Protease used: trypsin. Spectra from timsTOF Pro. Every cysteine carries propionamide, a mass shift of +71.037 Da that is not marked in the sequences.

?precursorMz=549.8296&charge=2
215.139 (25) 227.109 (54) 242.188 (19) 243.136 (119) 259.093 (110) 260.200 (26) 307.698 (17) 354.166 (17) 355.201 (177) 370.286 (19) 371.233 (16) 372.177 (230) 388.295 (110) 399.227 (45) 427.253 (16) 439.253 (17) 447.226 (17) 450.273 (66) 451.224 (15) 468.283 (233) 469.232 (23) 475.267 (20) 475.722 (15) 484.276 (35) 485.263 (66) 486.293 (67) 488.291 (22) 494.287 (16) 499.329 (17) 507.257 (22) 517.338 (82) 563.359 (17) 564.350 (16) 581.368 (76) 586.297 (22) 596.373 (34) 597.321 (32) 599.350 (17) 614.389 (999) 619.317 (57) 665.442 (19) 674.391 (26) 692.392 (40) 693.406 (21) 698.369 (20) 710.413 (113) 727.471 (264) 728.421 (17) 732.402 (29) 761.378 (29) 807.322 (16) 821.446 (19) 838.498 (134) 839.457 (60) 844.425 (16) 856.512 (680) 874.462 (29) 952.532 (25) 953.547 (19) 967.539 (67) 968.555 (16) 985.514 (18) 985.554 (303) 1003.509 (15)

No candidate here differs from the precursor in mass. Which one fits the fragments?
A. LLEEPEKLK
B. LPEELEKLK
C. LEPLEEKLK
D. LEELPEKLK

It is D, LEELPEKLK. b and y ion matches: 9 for A, 7 for B, 8 for C and 13 for D.

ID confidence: almost certain
Fragment ions:
215.139  a2
242.188  y2-H2O
243.136  b2
259.093  internal EE
260.200  y2
307.698  y5++
354.166  b3-H2O
355.201  internal PEK
372.177  b3
388.295  y3
468.283  internal LPEK
469.232  internal EELP
484.276  y8-H2O++
485.263  b4
499.329  y4-H2O
517.338  y4
596.373  y5-H2O
614.389  y5
727.471  y6
821.446  b7-H2O
838.498  y7-H2O
839.457  b7
856.512  y7
952.532  b8
967.539  y8-H2O
985.554  y8